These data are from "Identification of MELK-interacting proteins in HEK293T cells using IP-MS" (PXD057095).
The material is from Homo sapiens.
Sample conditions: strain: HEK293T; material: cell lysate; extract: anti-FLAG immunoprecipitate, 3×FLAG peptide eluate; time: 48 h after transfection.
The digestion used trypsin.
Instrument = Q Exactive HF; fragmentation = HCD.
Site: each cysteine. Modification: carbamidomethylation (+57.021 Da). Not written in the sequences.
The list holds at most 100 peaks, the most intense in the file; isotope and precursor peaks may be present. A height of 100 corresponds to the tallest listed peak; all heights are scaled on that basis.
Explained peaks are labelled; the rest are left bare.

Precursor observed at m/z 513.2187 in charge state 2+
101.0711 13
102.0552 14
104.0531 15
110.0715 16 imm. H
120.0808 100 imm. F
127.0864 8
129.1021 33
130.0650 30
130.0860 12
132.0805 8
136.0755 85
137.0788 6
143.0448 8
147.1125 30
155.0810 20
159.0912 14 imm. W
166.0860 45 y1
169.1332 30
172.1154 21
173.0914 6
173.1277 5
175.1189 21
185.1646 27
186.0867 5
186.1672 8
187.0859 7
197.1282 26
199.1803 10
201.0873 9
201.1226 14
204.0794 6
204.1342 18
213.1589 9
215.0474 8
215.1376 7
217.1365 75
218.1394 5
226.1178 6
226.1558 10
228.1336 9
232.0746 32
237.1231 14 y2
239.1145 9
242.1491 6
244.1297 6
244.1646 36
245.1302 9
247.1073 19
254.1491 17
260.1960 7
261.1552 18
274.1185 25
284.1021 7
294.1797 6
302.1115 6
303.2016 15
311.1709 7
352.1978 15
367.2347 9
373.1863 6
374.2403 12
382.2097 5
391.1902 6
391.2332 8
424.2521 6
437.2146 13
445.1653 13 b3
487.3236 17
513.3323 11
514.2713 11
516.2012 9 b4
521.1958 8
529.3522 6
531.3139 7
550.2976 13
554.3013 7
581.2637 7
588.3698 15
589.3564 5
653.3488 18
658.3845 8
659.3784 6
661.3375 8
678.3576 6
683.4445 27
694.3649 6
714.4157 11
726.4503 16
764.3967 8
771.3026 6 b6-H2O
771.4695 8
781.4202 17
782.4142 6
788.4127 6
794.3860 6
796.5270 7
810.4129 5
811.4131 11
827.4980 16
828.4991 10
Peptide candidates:
1. CFHAWSAF, 40%